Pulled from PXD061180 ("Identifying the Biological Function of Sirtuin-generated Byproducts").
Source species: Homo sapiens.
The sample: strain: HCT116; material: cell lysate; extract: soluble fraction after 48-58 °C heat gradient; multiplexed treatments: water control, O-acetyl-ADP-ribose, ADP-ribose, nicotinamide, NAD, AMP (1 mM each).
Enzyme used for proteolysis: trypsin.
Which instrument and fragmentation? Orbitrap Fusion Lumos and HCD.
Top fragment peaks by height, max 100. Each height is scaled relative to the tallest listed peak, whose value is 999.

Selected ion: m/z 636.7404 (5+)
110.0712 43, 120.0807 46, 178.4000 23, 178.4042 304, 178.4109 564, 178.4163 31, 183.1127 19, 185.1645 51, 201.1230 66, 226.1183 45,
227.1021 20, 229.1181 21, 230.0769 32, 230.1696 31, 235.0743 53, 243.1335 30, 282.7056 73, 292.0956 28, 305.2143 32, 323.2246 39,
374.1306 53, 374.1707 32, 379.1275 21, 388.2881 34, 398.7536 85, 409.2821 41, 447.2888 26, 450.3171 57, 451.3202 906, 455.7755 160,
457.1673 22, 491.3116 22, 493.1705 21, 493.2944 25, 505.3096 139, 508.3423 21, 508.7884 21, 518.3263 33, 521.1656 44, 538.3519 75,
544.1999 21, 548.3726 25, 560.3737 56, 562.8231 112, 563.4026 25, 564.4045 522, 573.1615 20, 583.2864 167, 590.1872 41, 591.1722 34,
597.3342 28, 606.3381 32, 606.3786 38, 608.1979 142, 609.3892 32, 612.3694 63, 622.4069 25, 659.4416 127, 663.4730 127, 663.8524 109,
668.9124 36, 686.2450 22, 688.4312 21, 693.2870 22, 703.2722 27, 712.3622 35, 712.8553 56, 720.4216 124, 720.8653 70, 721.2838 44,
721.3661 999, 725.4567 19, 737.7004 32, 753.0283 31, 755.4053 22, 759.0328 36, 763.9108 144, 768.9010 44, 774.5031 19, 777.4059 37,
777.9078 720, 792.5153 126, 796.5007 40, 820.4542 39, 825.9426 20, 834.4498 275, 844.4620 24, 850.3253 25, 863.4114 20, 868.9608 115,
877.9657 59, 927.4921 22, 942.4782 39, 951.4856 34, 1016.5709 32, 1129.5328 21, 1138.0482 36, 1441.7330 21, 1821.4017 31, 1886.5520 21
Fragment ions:
451.32,y1 +K[+304.2071]
564.40,y2 +L
282.71,y2²⁺
663.47,y3 +V
792.52,y4 +E
927.49,y14²⁺
447.29,b2 +[+304.2071]-AA
560.37,b3 +I
659.44,b4 +V
796.50,b5 +H
398.75,b5²⁺
455.78,b6²⁺ +N
505.31,b7²⁺ +V
562.82,b8²⁺ +D
606.34,b9²⁺ +S
663.85,b10²⁺ +D
1441.73,b11 +D
721.37,b11²⁺
777.91,b12²⁺ +L
834.45,b13²⁺ +I
877.97,b14²⁺ +S
951.49,b15²⁺ +M[+15.9949]
1138.05,b19²⁺
774.50,y4-H2O
597.33,b9-H2O²⁺
712.36,b11-H2O²⁺
712.86,b11-NH3²⁺
768.90,b12-H2O²⁺
825.94,b13-NH3²⁺
868.96,b14-H2O²⁺
942.48,b15-H2O²⁺
1129.53,b19-NH3²⁺
183.11,internal IS-H2O
201.12,internal IS
229.12,internal DL
230.08,internal ND
235.07,internal SM[+15.9949]
243.13,internal IE
292.10,internal SM[+15.9949]G
374.13,internal GSND
379.13,internal SM[+15.9949]GS
110.07,imm. H
305.21,tag ion
Possible peptides:
  [+304.2071]-AAIVHNVDSDDLISM[+15.9949]GSNDIEVLK[+304.2071] - 0.99
Modified residues: a TMTpro tag on the N-terminus, oxidation on M15 and a TMTpro tag on K24
Elemental formula: C124[13C]14H229N31[15N]4O47S
Theoretical neutral mass: 3178.6677 Da
Share of listed intensity explained: 64%
Cleavages seen: 19 of 23
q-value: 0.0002
Neutral mass: 3178.666 Da
Order not fixed by the main ion series: A1-A2, G16-D19